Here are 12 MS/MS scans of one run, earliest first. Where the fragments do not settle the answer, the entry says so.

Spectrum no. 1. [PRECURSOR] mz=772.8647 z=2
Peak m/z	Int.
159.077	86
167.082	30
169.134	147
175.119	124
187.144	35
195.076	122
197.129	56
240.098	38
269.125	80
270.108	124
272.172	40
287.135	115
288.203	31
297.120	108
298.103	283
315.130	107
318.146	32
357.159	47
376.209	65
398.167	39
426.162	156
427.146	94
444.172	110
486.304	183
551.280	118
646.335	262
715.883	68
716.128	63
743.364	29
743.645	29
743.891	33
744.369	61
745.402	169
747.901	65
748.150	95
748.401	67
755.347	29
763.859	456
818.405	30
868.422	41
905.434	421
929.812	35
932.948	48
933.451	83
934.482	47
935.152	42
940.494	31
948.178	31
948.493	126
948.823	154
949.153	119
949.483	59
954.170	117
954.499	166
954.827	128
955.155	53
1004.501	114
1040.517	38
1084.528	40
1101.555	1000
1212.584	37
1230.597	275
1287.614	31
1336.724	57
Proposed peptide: QE(cam)EPVC(cam)VC(cam)PTLR - favoured, 70% / (cam)-QEEPVC(cam)VC(cam)PTLR - outside chance, 5% / none of these - outside chance, 25%
Same sequence; the site is what is uncertain.
Interpreted peaks for the leading candidate:
ion	m/z
y1	175.12
y2	288.20
y4	486.30
y5	646.34
y6	745.40
y7	905.43
y8	1004.50
y9	1101.56
y9²⁺	551.28
y10	1230.60
b2	315.13
b3	444.17
y9-NH3	1084.53
y10-H2O	1212.58
b2-H2O	297.12
b2-NH3	298.10
b3-H2O	426.16
b3-NH3	427.15
a2	287.14
p-H2O²⁺	763.86
internal PV-CO	169.13
internal PV	197.13
internal PVC(cam)	357.16

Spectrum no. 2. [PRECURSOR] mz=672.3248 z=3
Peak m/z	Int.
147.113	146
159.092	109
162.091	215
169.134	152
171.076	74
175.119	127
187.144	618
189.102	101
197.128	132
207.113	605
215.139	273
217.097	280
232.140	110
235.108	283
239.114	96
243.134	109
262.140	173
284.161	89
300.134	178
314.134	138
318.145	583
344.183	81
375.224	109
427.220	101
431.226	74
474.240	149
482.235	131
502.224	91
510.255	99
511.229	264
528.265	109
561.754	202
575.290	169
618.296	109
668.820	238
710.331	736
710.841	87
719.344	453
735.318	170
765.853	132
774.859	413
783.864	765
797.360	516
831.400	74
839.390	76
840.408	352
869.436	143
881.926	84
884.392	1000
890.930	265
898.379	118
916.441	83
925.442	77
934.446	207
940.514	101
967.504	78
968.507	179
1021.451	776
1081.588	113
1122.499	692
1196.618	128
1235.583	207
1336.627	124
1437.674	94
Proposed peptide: FSTIETTLTHSSPMSYGR - secure, 99%
Theoretical neutral mass: 2013.9466 Da
Bond coverage: 15 of 17
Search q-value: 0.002
Residues the ladder does not order: P13-M14, S15-Y16
Interpreted peaks:
ion	m/z
y1	175.12
y2	232.14
y4	482.24
y6	710.33
y7	797.36
y8	884.39
y9	1021.45
y9²⁺	511.23
y10	1122.50
y10²⁺	561.75
y11	1235.58
y11²⁺	618.30
y12	1336.63
y12²⁺	668.82
y13	1437.67
y13²⁺	719.34
y14²⁺	783.86
y15²⁺	840.41
y16²⁺	890.93
y17²⁺	934.45
b2	235.11
y9-H2O²⁺	502.22
y14-H2O²⁺	774.86
y15-H2O²⁺	831.40
y16-H2O²⁺	881.93
y17-H2O²⁺	925.44
b2-H2O	217.10
b3-H2O	318.15
b4-H2O	431.23
a2	207.11
internal TI-CO	187.14
internal TI-H2O	197.13
internal TI	215.14
internal TH	239.11
internal IE	243.13
internal TIE	344.18

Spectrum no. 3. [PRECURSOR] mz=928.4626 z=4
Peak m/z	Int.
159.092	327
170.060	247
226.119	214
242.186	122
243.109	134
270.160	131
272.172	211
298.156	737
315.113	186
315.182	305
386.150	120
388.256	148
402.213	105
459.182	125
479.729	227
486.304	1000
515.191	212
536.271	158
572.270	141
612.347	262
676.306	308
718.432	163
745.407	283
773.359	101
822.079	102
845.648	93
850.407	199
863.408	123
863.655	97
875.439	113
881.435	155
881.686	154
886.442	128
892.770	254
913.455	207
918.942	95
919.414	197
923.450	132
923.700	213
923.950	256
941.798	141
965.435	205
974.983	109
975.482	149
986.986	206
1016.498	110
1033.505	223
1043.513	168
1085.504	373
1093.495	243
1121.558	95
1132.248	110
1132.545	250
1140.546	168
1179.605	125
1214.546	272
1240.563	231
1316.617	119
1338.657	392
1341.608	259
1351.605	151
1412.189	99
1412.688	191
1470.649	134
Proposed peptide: WKSENQLFPDAIGHHIQGVTVHEGDWDSHGAIK selected as M+2 - secure, 99%
Theoretical neutral mass: 3707.7869 Da
Bond coverage: 16 of 32
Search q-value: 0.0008
Residues the ladder does not order: E4-Q6, P9-D10, A11-I12, G13-H14, I16-V21, G24-D25, W26-D27, S28-H29, G30-K33
Interpreted peaks:
ion	m/z
y4	388.26
y6	612.35
y8	913.46
y10	1085.50
y11	1214.55
y12	1351.61
y12²⁺	676.31
y18²⁺	974.98
y19²⁺	1043.51
y21²⁺	1140.55
y23³⁺	822.08
y25²⁺	1338.66
y25³⁺	892.77
y26²⁺	1412.19
y26³⁺	941.80
y32⁴⁺	881.44
b2	315.18
b3	402.21
b6	773.36
b7	886.44
b8	1033.51
b21²⁺	1179.61
b23³⁺	875.44
y2-H2O	242.19
b2-NH3	298.16
b12-NH3	1412.69
b20-NH3²⁺	1121.56
p-H2O⁴⁺	923.45
p-NH3⁴⁺	923.70
internal NQ	243.11
internal SENQ	459.18
immonium W	159.09
y32⁴⁺+i	881.69
p-NH3⁴⁺+i	923.95
y18²⁺+i	975.48

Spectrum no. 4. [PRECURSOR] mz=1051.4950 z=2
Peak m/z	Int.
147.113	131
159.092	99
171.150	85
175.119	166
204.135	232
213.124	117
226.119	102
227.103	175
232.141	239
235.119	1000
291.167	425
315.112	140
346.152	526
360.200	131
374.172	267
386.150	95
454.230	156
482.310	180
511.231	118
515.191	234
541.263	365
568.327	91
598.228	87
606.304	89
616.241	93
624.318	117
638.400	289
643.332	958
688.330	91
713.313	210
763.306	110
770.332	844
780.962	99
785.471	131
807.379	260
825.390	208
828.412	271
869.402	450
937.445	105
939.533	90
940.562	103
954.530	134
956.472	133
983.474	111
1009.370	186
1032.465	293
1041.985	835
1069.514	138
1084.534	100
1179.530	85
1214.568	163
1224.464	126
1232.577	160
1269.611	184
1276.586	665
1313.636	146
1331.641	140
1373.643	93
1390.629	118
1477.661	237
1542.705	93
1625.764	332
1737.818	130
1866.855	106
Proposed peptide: HPEFISNPFYVGGDSYSGK selected as M+1 - secure, 99%
Theoretical neutral mass: 2099.9589 Da
Bond coverage: 16 of 18
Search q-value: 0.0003
Residues the ladder does not order: H1-P2, G13-D14
Interpreted peaks:
ion	m/z
y1	147.11
y2	204.14
y3	291.17
y4	454.23
y5	541.26
y7	713.31
y8	770.33
y9	869.40
y10	1032.47
y11	1179.53
y12	1276.59
y13	1390.63
y14	1477.66
y16	1737.82
y17	1866.86
b2	235.12
b4	511.23
b5	624.32
b7	825.39
b9	1069.51
b10	1232.58
b11	1331.64
b3-H2O	346.15
b5-H2O	606.30
b7-H2O	807.38
b10-H2O	1214.57
b11-H2O	1313.64
b14-H2O	1542.71
p-H2O²⁺	1041.99
internal PE	227.10
internal PEF	374.17
internal PEFISN	688.33

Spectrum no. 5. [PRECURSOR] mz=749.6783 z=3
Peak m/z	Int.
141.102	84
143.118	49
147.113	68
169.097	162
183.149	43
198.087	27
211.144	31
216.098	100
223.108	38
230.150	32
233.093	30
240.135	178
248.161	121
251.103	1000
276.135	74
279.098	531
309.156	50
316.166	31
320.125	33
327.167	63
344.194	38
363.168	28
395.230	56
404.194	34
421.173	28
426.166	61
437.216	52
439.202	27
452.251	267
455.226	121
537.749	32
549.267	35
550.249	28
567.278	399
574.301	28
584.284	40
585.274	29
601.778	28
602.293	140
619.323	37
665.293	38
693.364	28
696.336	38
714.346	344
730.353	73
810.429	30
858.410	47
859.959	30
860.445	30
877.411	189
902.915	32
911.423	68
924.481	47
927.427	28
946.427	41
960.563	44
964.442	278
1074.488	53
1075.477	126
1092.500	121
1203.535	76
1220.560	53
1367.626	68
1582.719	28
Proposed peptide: DYFPAASQFQQSYFN(deam)GFTK - secure, 99%
Theoretical neutral mass: 2245.9956 Da
Bond coverage: 14 of 18
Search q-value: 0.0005
Residues the ladder does not order: D1-Y2, P4-A6, S7-Q8
Interpreted peaks:
ion	m/z
y1	147.11
y2	248.16
y3	395.23
y4	452.25
y5	567.28
y6	714.35
y7	877.41
y8	964.44
y9	1092.50
y10	1220.56
y11	1367.63
y13	1582.72
y16²⁺	911.42
b2	279.10
b3	426.17
b6	665.29
y2-H2O	230.15
y5-H2O	549.27
y5-NH3	550.25
y6-H2O	696.34
y8-H2O	946.43
y9-H2O	1074.49
y9-NH3	1075.48
y9-H2O²⁺	537.75
y10-NH3	1203.54
y10-H2O²⁺	601.78
y16-NH3²⁺	902.92
a2	251.10
internal PA-CO	141.10
internal PA	169.10
internal SQ-H2O	198.09
internal SQ	216.10
internal PAA	240.14
internal QF	276.14
internal FPA	316.17
internal FN(deam)G	320.13
internal PAAS	327.17
internal SQF	363.17
internal QFQ	404.19
internal N(deam)GFT	421.17
internal PAASQ	455.23
internal PAASQF	602.29

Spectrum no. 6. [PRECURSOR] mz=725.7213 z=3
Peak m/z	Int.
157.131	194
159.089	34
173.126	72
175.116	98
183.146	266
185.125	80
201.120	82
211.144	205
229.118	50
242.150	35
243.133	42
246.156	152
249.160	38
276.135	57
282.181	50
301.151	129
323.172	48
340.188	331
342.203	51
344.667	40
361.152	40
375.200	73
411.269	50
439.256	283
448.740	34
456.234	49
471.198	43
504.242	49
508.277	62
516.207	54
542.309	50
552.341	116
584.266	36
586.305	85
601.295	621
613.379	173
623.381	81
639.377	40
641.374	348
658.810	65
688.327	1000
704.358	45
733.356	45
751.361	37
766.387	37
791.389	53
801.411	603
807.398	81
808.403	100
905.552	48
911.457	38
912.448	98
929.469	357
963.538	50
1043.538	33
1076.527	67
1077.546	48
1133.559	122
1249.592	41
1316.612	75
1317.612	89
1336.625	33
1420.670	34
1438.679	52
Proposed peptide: unidentified

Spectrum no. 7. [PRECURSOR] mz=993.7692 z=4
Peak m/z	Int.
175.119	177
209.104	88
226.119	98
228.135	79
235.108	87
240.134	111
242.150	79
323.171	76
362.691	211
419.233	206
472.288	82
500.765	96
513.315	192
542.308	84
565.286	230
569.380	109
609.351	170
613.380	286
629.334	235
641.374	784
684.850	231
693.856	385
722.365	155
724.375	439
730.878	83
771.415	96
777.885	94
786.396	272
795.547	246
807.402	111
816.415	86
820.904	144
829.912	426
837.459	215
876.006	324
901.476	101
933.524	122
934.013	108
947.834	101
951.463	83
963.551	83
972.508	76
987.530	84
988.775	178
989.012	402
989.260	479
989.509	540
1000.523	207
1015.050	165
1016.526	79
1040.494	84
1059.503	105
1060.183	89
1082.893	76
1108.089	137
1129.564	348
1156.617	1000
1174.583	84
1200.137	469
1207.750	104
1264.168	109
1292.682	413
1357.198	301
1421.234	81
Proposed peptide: RTTLHDLYEKEGQSPWYDNLC(cam)RPVTDLLPLIAR selected as M+2 - secure, 99%
Theoretical neutral mass: 3969.0207 Da
Bond coverage: 19 of 32
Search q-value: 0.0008
Residues the ladder does not order: R1-L4, N19-R22, P23-D26, P29-A32
Interpreted peaks:
ion	m/z
y1	175.12
y5	569.38
y7	795.55
y11	1207.75
y15²⁺	876.01
y16²⁺	933.52
y17²⁺	1015.05
y18²⁺	1108.09
y19²⁺	1156.62
y19³⁺	771.42
y20²⁺	1200.14
y21²⁺	1264.17
y22²⁺	1292.68
y23²⁺	1357.20
y24²⁺	1421.23
y24³⁺	947.83
y27³⁺	1082.89
b4	472.29
b5	609.35
b6	724.38
b6²⁺	362.69
b7	837.46
b7²⁺	419.23
b8	1000.52
b8²⁺	500.77
b9	1129.56
b9²⁺	565.29
b10²⁺	629.33
b11²⁺	693.86
b12²⁺	722.37
b13²⁺	786.40
b14²⁺	829.91
b4-NH3²⁺	228.14
b11-H2O²⁺	684.85
b13-NH3²⁺	777.89
b14-H2O²⁺	820.90
p-NH3⁴⁺	989.01
p-NH3⁴⁺+i	989.26
p-NH3⁴⁺+2i	989.51

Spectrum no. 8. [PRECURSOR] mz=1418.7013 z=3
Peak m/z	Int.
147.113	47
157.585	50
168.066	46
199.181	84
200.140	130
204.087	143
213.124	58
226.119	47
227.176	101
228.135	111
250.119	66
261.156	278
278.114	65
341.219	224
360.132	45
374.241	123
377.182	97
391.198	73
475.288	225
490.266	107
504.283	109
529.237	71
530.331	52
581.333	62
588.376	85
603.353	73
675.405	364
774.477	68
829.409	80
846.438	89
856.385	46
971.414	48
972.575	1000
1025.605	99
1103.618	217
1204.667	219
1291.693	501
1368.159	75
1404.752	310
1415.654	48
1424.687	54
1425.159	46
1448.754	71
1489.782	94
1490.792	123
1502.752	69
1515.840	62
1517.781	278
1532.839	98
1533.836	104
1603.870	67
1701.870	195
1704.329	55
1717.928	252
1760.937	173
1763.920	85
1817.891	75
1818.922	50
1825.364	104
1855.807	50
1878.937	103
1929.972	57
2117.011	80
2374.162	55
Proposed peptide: ILNYVNELC(cam)ERLPSPMGESAVDC(cam)AQLSTMPTVSLTIGGK selected as M+3 - probable, 95%
Theoretical neutral mass: 4250.0731 Da
Bond coverage: 23 of 38
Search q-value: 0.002
Residues the ladder does not order: N6-E7, L8-L12, P13-S14, P15-M16, G17-V21, Q25-L26, P30-T31
Interpreted peaks:
ion	m/z
y1	147.11
y3	261.16
y4	374.24
y5	475.29
y6	588.38
y7	675.41
y8	774.48
y10	972.58
y11	1103.62
y12	1204.67
y13	1291.69
y15	1532.84
y16	1603.87
y17	1763.92
y18	1878.94
b2	227.18
b3	341.22
b4	504.28
b5	603.35
b7	846.44
b12	1517.78
b14	1701.87
b16	1929.97
b7-NH3	829.41
b25-NH3²⁺	1415.65
a2	199.18
a12	1489.78
internal LN-CO	200.14
internal LN	228.14
internal NY-CO	250.12
internal NY	278.11
internal C(cam)AQ	360.13
internal NYV	377.18
internal LNY	391.20
internal LNYV	490.27
a12+i	1490.79
y15+i	1533.84

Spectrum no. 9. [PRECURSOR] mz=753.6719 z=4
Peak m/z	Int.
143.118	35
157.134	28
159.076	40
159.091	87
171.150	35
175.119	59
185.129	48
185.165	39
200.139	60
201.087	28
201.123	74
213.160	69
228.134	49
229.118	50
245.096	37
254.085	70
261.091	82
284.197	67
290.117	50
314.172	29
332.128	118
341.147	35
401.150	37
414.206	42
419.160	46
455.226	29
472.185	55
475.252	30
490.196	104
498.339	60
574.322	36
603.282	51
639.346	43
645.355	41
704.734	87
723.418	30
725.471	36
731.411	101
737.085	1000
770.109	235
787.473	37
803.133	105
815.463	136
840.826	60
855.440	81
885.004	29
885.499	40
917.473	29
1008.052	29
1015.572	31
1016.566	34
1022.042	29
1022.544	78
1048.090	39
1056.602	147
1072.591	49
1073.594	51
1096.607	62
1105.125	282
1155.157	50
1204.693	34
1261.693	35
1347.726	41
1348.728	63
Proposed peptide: SAMEAIVVPPFVALAVRPRPGVWEYVR selected as M+2 - probable, 90%
Theoretical neutral mass: 3008.6422 Da
Bond coverage: 12 of 26
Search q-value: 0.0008
Residues the ladder does not order: P10-V12, A13-W23, E24-V26
Interpreted peaks:
ion	m/z
y1	175.12
y15²⁺	885.00
y18²⁺	1056.60
y18³⁺	704.73
y19²⁺	1105.13
y19³⁺	737.09
y20³⁺	770.11
y21³⁺	803.13
y22³⁺	840.83
y26⁴⁺	731.41
b2	159.08
b3	290.12
b4	419.16
b5	490.20
b6	603.28
b23³⁺	815.46
y18-NH3²⁺	1048.09
y19-NH3²⁺	1096.61
b4-H2O	401.15
b5-H2O	472.19
internal AI-CO	157.13
internal AI	185.13
internal IV-CO	185.17
internal EA	201.09
internal IV	213.16
internal ME	261.09
internal AIV	284.20
internal EAI	314.17
internal AME	332.13
immonium W	159.09
y15²⁺+i	885.50

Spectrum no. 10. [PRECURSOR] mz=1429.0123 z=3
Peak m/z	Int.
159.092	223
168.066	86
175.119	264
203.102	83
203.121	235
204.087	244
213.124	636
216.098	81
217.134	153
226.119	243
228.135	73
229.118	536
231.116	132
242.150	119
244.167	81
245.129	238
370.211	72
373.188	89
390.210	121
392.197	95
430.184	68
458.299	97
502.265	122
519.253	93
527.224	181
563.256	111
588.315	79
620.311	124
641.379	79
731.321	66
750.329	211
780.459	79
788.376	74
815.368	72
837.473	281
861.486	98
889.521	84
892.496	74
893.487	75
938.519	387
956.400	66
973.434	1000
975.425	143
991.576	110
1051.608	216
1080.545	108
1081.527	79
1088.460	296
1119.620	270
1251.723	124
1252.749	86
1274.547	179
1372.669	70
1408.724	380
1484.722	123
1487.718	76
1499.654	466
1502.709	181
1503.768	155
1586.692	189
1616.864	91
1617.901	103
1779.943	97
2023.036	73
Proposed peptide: SGDAVVLLHVQPTSVLYGADWGAMDLSPQWDPNNEESQR selected as M+3 - probable, 90%
Theoretical neutral mass: 4281.0073 Da
Bond coverage: 12 of 38
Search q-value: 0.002
Residues the ladder does not order: S1-H9, V10-Q11, P12-Y17, G18-D20, W21-L26, P28-Q29, P32-E35, S37-Q38
Interpreted peaks:
ion	m/z
y1	175.12
y3	390.21
y4	519.25
y8	973.43
y9	1088.46
y10	1274.55
y12	1499.65
y12²⁺	750.33
y13	1586.69
b9	892.50
b11	1119.62
b17	1779.94
b20	2023.04
y3-NH3	373.19
y7-NH3²⁺	430.18
y8-NH3	956.40
internal PQWD	527.22
immonium W	159.09

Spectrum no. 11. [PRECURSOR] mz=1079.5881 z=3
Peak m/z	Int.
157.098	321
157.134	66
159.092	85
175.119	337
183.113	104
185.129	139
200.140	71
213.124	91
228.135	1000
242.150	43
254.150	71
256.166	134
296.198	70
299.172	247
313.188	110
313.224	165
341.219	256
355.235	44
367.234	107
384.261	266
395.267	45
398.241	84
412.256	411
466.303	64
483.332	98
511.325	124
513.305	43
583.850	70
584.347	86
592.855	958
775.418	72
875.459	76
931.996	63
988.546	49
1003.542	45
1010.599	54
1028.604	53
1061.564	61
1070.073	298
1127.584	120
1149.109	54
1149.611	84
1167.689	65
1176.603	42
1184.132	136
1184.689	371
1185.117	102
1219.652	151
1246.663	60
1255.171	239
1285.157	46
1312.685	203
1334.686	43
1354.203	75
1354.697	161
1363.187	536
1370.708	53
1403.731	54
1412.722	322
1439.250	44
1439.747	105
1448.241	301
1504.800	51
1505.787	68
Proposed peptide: GVALAVTDAALDYILAESYDPVYGARPIRR selected as M+1 - secure, 99%
Theoretical neutral mass: 3234.7037 Da
Bond coverage: 17 of 29
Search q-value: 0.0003
Residues the ladder does not order: G1-V2, A16-E17, S18-D20, P21-R29
Interpreted peaks:
ion	m/z
y1	175.12
y10	1184.69
y10²⁺	592.86
y13²⁺	775.42
y15²⁺	875.46
y16²⁺	932.00
y17²⁺	988.55
y18²⁺	1070.07
y19²⁺	1127.58
y20²⁺	1184.13
y21²⁺	1219.65
y22²⁺	1255.17
y23²⁺	1312.69
y24²⁺	1363.19
y25²⁺	1412.72
y26²⁺	1448.24
y27²⁺	1504.80
b2	157.10
b3	228.14
b4	341.22
b5	412.26
b6	511.33
y10-NH3	1167.69
y10-NH3²⁺	584.35
y18-NH3²⁺	1061.56
y22-NH3²⁺	1246.66
y24-H2O²⁺	1354.20
y24-NH3²⁺	1354.70
y25-H2O²⁺	1403.73
y26-H2O²⁺	1439.25
y26-NH3²⁺	1439.75
a3	200.14
a4	313.22
a5	384.26
a6	483.33
internal AL-CO	157.13
internal AL	185.13
internal ALA	256.17
internal VALA	355.24

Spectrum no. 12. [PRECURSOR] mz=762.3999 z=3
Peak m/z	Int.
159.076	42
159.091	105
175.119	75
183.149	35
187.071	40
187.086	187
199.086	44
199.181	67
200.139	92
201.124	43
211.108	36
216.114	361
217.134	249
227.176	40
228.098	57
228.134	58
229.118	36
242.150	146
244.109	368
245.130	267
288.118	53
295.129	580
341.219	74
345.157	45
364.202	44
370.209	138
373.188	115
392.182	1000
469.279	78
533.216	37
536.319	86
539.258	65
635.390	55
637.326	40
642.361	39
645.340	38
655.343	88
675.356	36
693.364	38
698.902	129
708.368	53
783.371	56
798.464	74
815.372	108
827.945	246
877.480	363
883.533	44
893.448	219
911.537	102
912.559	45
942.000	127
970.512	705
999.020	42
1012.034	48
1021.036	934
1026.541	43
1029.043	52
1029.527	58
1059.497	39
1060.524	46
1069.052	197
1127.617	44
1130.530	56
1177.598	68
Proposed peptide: GWTGEVEELRTDIYVFLTR selected as M+1 - secure, 99%
Theoretical neutral mass: 2283.1535 Da
Bond coverage: 12 of 18
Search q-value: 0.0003
Residues the ladder does not order: G1-W2, T11-D12, I13-Y14, F16-T18
Interpreted peaks:
ion	m/z
y1	175.12
y4	536.32
y5	635.39
y7	911.54
y9	1127.62
y10²⁺	642.36
y11²⁺	698.90
y13²⁺	827.95
y14²⁺	877.48
y15²⁺	942.00
y16²⁺	970.51
y17²⁺	1021.04
b2	244.11
b3	345.16
y17-H2O²⁺	1012.03
a2	216.11
internal TG	159.08
internal GE	187.07
internal EV-CO	201.12
internal EV-H2O	211.11
internal EV	229.12
internal TGE	288.12
internal DIY	392.18
immonium W	159.09

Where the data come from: Sample origin: Arabidopsis thaliana. Recorded for this sample: strain: Columbia-0; material: germinating seeds; genotype: wild type; extract: total protein, chloroform/methanol precipitation, tryptic digest. Proteins were digested with trypsin. Instrument: Q Exactive HF; fragmentation: HCD.